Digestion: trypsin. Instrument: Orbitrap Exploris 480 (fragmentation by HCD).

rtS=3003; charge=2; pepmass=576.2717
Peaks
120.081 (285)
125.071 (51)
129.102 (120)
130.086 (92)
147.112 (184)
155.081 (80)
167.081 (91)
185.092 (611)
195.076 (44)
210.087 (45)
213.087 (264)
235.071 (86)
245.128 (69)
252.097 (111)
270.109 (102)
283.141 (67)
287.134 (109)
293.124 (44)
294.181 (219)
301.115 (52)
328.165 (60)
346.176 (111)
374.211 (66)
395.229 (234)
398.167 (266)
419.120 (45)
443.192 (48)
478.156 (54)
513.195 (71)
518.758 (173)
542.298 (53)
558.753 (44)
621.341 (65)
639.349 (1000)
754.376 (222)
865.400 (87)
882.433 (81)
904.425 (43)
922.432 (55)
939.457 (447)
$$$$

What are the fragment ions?
147.112 = y1, 294.181 = y2, 395.229 = y3, 542.298 = y4, 639.349 = y5, 754.376 = y6, 882.433 = y7, 939.457 = y8, 518.758 = y9^2+, 213.087 = b2, 270.109 = b3, 398.167 = b4, 513.195 = b5, 129.102 = y1-H2O, 130.086 = y1-NH3, 621.341 = y5-H2O, 865.400 = y7-NH3, 922.432 = y8-NH3, 195.076 = b2-H2O, 252.097 = b3-H2O, 185.092 = a2, 155.081 = internal PG, 245.128 = internal PF, 283.141 = internal PGQ, 301.115 = internal GQD, 328.165 = internal PFT-H2O, 346.176 = internal PFT, 120.081 = immonium F

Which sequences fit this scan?
DPGQDPFTFK
Probability: 99%

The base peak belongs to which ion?
At m/z 639.349: y5, corresponding to the last 5 residues (PFTFK), charge 1+.

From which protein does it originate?
peptidylprolyl isomerase (GLYMA_13G258500, K7M1X9, Glycine max), residues 44 to 53 (not unique: other genes encoding it, 1).